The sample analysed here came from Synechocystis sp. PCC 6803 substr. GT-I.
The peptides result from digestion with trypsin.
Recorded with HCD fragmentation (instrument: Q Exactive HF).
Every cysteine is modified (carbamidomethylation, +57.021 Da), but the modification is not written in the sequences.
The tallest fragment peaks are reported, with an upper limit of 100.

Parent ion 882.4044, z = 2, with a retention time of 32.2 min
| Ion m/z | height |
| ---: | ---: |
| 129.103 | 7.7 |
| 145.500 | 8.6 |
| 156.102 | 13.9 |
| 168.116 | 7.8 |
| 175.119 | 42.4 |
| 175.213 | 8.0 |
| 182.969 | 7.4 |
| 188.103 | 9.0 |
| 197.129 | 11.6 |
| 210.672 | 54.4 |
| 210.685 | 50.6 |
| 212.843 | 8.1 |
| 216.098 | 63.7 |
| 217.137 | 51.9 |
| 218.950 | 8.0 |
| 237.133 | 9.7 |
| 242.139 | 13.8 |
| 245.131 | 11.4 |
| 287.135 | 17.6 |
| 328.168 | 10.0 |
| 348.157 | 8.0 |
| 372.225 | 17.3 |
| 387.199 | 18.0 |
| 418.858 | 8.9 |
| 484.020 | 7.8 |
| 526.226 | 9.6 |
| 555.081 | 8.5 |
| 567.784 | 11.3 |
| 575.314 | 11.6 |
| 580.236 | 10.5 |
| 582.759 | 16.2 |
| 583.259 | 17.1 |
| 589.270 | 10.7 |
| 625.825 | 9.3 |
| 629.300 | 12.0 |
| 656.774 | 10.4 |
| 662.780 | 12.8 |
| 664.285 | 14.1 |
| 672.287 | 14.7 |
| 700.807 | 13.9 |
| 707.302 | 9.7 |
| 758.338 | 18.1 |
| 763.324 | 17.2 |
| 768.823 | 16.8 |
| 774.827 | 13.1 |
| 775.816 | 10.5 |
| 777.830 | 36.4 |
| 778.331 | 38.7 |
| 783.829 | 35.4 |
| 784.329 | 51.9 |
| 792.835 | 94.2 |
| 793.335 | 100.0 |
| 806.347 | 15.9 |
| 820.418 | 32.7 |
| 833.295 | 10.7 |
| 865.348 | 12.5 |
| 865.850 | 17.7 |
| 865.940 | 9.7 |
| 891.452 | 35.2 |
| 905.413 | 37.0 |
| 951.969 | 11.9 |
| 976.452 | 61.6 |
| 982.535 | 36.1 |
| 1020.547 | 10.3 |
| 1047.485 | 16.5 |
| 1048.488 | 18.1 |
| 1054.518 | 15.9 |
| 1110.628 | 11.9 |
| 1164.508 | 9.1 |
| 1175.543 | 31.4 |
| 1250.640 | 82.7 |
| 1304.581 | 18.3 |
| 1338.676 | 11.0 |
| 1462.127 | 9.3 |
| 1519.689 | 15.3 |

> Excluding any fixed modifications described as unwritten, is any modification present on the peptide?
No reportable modification.

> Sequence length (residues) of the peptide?
15 residues long.

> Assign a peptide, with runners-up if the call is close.
1. MISQEQAAFEQNPDR - 99%

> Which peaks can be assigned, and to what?
175.119 [y1]; 217.137 [a2]; 245.131 [b2]; 348.157 [internal AFE]; 387.199 [y3]; 589.270 [b5]; 629.300 [y5]; 758.338 [y6]; 905.413 [y7]; 976.452 [y8]; 1047.485 [y9]; 1048.488 [y9 isotope]; 1175.543 [y10]; 1304.581 [y11]; 1519.689 [y13]